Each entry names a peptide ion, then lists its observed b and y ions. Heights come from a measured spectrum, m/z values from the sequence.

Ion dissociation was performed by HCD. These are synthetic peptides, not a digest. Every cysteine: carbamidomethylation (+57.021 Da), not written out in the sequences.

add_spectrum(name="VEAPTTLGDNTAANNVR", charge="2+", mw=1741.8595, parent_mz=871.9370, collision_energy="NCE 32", MZ=[175.119, 229.118, 274.187, 300.155, 388.230, 397.208, 498.256, 502.273, 516.247, 572.789, 573.310, 599.304, 623.313, 644.347, 673.837, 712.388, 722.363, 745.395, 757.882, 859.438, 974.465, 1031.486, 1144.571, 1170.564, 1245.618, 1346.666, 1443.719, 1514.756], y=[67, 297, 31, 191, 45, 9, 9, 88, 3, 20, 140, 25, 28, 144, 9, 25, 304, 114, 83, 268, 165, 999, 339, 3, 230, 119, 169, 40], annotation=["y1", "b2", "y2", "b3", "y3", "b4", "b5", "y4", "y10++", "y11++", "y5", "b6", "y12++", "y6", "y13++", "b7", "y14++", "y7", "y15++", "y8", "y9", "y10", "y11", "b12", "y12", "y13", "y14", "y15"])

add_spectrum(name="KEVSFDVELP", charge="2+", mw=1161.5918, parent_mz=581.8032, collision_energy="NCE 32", MZ=[116.071, 229.155, 258.145, 353.674, 357.213, 403.208, 444.245, 591.314, 706.341, 805.409, 934.452, 1047.536], y=[999, 174, 12, 15, 47, 11, 14, 34, 185, 161, 419, 202], annotation=["y1", "y2", "b2", "b6++", "b3", "b7++", "b4", "b5", "b6", "b7", "b8", "b9"])

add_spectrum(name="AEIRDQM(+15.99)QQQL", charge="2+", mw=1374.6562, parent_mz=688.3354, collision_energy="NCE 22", MZ=[132.102, 201.087, 260.160, 314.171, 388.219, 430.700, 470.272, 494.729, 516.278, 531.753, 558.759, 585.299, 588.296, 622.788, 652.817, 663.313, 713.358, 791.372, 860.393, 906.399, 988.452, 1062.500, 1116.510, 1175.584, 1244.569], y=[8, 55, 274, 23, 79, 10, 116, 67, 48, 4, 375, 41, 51, 999, 6, 48, 90, 9, 141, 24, 172, 26, 282, 12, 8], annotation=["y1", "b2", "y2", "b3", "y3", "b7++", "b4", "b8++", "y4", "y8++", "b9++", "b5", "y9++", "b10++", "y10++", "y5", "b6", "y6", "b7", "y7", "b8", "y8", "b9", "y9", "b10"])

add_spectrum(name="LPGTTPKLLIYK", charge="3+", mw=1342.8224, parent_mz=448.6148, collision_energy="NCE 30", MZ=[147.113, 211.144, 310.176, 348.208, 404.750, 423.260, 437.792, 488.315, 536.344, 567.350, 615.876, 649.428, 808.493, 874.576, 921.577, 975.624], y=[453, 92, 291, 103, 63, 68, 91, 53, 132, 335, 999, 64, 78, 171, 115, 46], annotation=["y1", "b2", "y2", "b7++", "b8++", "y3", "y7++", "y8++", "y4", "y10++", "y11++", "y5", "b8", "y7", "b9", "y8"])

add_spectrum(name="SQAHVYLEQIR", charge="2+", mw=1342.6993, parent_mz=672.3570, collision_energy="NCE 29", MZ=[175.119, 216.098, 287.135, 288.203, 416.262, 424.194, 523.262, 528.759, 529.293, 545.304, 564.812, 628.841, 658.388, 686.326, 799.410, 821.452, 920.520, 928.452, 1056.511, 1057.579, 1128.616, 1169.595], y=[133, 271, 93, 27, 110, 455, 334, 6, 520, 125, 257, 30, 203, 85, 42, 999, 613, 43, 32, 227, 188, 18], annotation=["y1", "b2", "b3", "y2", "y3", "b4", "b5", "b9++", "y8++", "y4", "y9++", "y10++", "y5", "b6", "b7", "y6", "y7", "b8", "b9", "y8", "y9", "b10"])